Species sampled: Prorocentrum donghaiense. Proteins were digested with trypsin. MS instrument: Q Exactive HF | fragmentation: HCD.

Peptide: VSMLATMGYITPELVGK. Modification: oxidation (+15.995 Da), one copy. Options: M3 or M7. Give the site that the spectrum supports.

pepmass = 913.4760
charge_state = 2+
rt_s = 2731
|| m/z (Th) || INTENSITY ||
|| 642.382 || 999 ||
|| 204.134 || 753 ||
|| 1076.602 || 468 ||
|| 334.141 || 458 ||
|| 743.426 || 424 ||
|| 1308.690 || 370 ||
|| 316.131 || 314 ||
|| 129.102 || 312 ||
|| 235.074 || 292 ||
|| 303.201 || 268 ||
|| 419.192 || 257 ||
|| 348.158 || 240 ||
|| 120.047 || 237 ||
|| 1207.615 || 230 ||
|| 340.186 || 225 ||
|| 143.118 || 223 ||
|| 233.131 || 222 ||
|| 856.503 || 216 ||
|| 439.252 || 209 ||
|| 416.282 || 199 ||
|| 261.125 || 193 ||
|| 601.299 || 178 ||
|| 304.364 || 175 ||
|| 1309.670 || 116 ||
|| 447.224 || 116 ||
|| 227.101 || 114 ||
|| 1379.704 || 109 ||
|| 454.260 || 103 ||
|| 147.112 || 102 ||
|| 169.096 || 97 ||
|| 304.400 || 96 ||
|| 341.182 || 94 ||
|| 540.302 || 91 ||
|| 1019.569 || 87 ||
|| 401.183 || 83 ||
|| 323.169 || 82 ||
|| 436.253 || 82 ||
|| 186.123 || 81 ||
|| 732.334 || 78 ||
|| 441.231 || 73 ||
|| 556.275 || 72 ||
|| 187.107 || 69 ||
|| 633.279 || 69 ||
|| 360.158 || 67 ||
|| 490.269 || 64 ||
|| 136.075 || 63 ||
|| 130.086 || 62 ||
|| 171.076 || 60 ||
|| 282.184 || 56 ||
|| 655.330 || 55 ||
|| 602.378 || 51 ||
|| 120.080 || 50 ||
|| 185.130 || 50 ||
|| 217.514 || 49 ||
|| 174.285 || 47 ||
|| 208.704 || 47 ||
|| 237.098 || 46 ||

Ion evidence (b_3 at 334.141, y_11 at 1207.615 and y_12 at 1308.690) fits M3, not M7. The site is M3: VSM(ox)LATMGYITPELVGK.

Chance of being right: 99%
What each peak is: 129.102 y_1-H2O; 130.086 y_1-NH3; 136.075 Imm-Y; 147.112 y_1; 169.096 b_2-H2O; 186.123 y_2-H2O; 187.107 b_2; 204.134 y_2; 227.101 PE internal; 233.131 M(ox)L-CO internal; 235.074 SM(ox) internal; 261.125 M(ox)L internal; 303.201 y_3; 316.131 b_3-H2O; 334.141 b_3; 340.186 PEL internal; 348.158 SM(ox)L internal; 416.282 y_4; 419.192 SM(ox)LA internal; 439.252 PELV internal; 441.231 ITPE internal; 447.224 b_4; 454.260 b_5-CH4SO; 601.299 b_6-H2O; 642.382 y_6; 732.334 b_7-H2O; 743.426 y_7; 856.503 y_8; 1019.569 y_9; 1076.602 y_10; 1207.615 y_11; 1308.690 y_12; 1379.704 y_13